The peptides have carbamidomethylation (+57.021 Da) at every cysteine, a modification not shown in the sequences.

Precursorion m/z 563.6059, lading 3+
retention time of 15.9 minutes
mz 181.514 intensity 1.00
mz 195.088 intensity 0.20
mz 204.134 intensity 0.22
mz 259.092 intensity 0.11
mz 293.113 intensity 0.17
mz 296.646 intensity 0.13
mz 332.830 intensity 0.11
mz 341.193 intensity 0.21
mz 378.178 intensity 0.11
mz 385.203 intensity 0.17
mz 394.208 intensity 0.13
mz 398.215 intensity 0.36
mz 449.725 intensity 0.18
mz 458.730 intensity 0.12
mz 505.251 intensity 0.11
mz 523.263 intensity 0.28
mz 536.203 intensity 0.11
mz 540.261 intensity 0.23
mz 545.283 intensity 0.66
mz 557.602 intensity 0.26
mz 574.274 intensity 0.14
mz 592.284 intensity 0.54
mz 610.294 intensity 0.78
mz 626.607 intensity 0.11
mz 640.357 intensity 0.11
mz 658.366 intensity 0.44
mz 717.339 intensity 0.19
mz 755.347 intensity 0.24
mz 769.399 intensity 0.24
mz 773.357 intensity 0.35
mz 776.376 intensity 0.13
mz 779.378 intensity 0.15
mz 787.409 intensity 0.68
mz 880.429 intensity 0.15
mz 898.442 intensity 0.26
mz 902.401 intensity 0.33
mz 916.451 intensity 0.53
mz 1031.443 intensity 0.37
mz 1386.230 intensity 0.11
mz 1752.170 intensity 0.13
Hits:
- HGLGSASYEELFGHGK (confidence 99%)
Chemical formula: C75H109N21O24 | Calculated mass: 1687.7954 Da | Precursor mass error: +0.3 ppm | Intensity explained: 79% | Cleavages seen: 11 of 15 | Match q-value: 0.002 | From protein: AAA+ ATPase domain-containing protein (CHLRE_14g627576v5, A0A2K3CYE9) | Position in protein: 2405-2420 | Taxon: Chlamydomonas reinhardtii | Observed mass: 1687.796 Da
Marked peaks: 204.134 is y2; 341.193 is y3; 398.215 is y4; 545.283 is y5; 658.366 is y6; 787.409 is y7; 394.208 is y7^2; 916.451 is y8; 458.730 is y8^2; 540.261 is y9^2; 776.376 is y15^2; 195.088 is b2; 523.263 is b6; 610.294 is b7; 773.357 is b8; 902.401 is b9; 1031.443 is b10; 769.399 is y7-18; 385.203 is y7-18^2; 898.442 is y8-18; 449.725 is y8-18^2; 505.251 is b6-18; 592.284 is b7-18; 296.646 is b7-18^2; 755.347 is b8-18; 378.178 is b8-18^2; 557.602 is precursor-18^3; 259.092 is int(EE); 293.113 is int(YE)

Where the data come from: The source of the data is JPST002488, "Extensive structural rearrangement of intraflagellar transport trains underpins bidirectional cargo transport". The sample was sourced from Chlamydomonas reinhardtii. Experimental condition: strain: CC-4422 (dhc1b-3, mt+); genotype: dhc1b-3 temperature-sensitive dynein-2 heavy chain mutant; material: cilia; treatment: 34 °C for 10 hours, in situ DSSO cross-linking; medium: Tris-acetate-phosphate (TAP); extract: DSSO cross-linked peptides, size exclusion chromatography fraction; fraction: SEC A2. Cleaved with trypsin. The spectra were recorded on Orbitrap Eclipse.